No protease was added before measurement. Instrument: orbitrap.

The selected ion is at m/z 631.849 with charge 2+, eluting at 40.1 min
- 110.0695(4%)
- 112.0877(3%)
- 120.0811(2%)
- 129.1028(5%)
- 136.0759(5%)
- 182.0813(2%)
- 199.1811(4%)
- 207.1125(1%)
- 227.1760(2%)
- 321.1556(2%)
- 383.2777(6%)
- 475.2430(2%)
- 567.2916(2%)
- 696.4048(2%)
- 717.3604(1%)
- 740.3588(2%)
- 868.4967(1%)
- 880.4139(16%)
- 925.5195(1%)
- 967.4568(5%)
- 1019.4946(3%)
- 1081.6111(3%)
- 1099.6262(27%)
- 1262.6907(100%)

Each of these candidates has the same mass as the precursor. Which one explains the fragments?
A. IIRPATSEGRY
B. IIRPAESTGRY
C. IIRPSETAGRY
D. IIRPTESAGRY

IIRPSETAGRY, listed as C.

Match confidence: 0.99
Interpreted peaks: {"112.0877": "R-NH3 immonium", "136.0759": "Y immonium", "182.0813": "y1", "199.1811": "a2", "227.1760": "b2", "321.1556": "y2-NH3", "383.2777": "b3", "567.2916": "y5", "696.4048": "b6", "868.4967": "b8", "880.4139": "y8", "925.5195": "b9", "1019.4946": "y9-NH3", "1081.6111": "b10", "1262.6907": "p"}